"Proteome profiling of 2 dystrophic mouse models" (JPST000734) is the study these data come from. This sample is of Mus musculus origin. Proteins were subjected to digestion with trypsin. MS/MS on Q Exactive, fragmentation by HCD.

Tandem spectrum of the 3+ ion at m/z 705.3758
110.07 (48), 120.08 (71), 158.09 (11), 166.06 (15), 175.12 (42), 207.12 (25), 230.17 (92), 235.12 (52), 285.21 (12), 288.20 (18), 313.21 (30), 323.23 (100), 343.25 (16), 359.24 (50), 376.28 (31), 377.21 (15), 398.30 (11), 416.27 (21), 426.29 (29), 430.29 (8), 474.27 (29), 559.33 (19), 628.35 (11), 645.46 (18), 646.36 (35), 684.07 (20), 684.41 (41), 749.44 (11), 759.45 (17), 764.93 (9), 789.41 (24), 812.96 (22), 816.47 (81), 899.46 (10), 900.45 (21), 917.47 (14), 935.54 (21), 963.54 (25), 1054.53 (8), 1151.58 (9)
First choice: (+229.16)-LSESLGFPHQSLDDALR
Confidence: 99%
Mods: a TMT 6/10/11-plex tag on the N-terminus; Molecular formula: C90[13C]4H149N24[15N]O30; Theoretical neutral mass: 2113.1007 Da; Share of listed intensity explained: 66%; Bond coverage: 14 of 16; Protein match: Rho guanine nucleotide exchange factor 17 (Arhgef17, Q80U35)
Ions assigned: 110.07 -> Imm-H; 120.08 -> Imm-F; 158.09 -> y(1)-NH3; 175.12 -> y(1); 207.12 -> PH-CO internal; 230.17 -> tag ion; 235.12 -> PH internal; 288.20 -> y(2); 343.25 -> b(1); 359.24 -> y(3); 430.29 -> b(2); 474.27 -> y(4); 559.33 -> b(3); 628.35 -> b(4)-H2O; 646.36 -> b(4); 759.45 -> b(5); 789.41 -> y(7); 816.47 -> b(6); 899.46 -> y(8)-H2O; 900.45 -> y(8)-NH3; 917.47 -> y(8); 935.54 -> a(7); 963.54 -> b(7); 1054.53 -> y(9); 1151.58 -> y(10)